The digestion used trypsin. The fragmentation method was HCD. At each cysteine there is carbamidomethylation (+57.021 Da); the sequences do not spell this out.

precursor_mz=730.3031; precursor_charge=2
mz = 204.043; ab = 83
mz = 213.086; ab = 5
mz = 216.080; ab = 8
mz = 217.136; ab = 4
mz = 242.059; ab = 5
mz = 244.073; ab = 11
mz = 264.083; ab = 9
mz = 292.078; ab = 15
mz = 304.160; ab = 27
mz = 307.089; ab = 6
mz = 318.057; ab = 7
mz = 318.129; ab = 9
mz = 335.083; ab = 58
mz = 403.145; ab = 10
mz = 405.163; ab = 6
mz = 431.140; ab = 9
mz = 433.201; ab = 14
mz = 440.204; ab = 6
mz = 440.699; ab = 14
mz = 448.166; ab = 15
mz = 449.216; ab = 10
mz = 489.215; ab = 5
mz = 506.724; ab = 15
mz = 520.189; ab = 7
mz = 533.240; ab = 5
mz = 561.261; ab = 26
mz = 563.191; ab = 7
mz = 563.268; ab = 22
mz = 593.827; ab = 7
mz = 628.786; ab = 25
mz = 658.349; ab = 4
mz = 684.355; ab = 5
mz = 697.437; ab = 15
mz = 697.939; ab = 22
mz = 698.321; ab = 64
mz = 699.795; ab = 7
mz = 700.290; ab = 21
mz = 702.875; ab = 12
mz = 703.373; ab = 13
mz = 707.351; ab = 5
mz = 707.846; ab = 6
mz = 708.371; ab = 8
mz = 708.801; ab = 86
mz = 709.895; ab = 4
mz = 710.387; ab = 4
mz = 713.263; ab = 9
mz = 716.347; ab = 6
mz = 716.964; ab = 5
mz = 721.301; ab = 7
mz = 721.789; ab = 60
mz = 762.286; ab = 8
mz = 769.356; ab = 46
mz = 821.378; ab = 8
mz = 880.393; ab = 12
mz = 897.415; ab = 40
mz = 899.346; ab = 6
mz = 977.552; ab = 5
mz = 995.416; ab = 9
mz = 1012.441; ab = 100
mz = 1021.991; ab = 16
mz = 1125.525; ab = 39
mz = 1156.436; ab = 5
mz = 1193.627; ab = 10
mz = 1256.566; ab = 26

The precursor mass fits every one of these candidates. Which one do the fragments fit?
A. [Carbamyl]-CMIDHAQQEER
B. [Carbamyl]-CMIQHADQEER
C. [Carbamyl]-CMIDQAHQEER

C, namely [Carbamyl]-CMIDQAHQEER. Per candidate, the matched b and y ions number 17 for A, 14 for B and 19 for C.

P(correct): 0.99
Peak annotations: 204.043 is b1, 304.160 is y2, 307.089 is a2, 335.083 is b2, 433.201 is y3, 440.204 is y7-H2O^2+, 440.699 is y7-NH3^2+, 448.166 is b3, 449.216 is y7^2+, 506.724 is y8^2+, 561.261 is y4, 563.191 is b4, 563.268 is y9^2+, 628.786 is y10^2+, 698.321 is y5, 721.301 is parent-H2O^2+, 721.789 is parent-NH3^2+, 762.286 is b6, 769.356 is y6, 880.393 is y7-NH3, 897.415 is y7, 899.346 is b7, 995.416 is y8-NH3, 1012.441 is y8, 1125.525 is y9, 1256.566 is y10